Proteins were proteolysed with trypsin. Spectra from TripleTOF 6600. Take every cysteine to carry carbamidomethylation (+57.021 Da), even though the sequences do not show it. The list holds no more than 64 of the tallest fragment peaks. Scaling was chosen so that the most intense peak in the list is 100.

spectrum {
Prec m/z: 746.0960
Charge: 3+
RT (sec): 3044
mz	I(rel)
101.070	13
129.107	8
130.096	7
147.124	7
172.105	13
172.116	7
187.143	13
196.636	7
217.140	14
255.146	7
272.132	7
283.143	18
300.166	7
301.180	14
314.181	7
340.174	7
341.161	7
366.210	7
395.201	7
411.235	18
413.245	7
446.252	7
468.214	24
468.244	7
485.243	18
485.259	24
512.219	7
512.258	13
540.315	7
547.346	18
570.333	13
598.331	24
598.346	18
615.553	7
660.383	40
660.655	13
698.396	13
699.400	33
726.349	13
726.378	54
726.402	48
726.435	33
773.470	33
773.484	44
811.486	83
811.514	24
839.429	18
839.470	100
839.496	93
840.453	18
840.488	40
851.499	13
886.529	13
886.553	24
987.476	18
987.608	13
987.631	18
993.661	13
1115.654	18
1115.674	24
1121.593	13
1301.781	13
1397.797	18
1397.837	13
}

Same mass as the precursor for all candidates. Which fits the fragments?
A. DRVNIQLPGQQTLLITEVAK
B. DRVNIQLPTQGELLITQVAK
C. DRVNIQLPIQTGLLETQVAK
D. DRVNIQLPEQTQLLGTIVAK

A; DRVNIQLPGQQTLLITEVAK.

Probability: 0.99
Fragment matches: 101.070 -> immonium Q; 272.132 -> b2; 283.143 -> int(PGQ); 411.235 -> b7-H2O^2; 446.252 -> y4; 468.214 -> b4-NH3; 485.243 -> b4; 570.333 -> a5; 598.331 -> b5; 660.383 -> y6; 698.396 -> a6; 699.400 -> y13^2; 726.378 -> b6; 773.484 -> y7; 811.486 -> y15-NH3^2; 839.470 -> b7; 886.553 -> y8; 987.608 -> y9; 1115.674 -> y10; 1121.593 -> b10; 1397.797 -> y13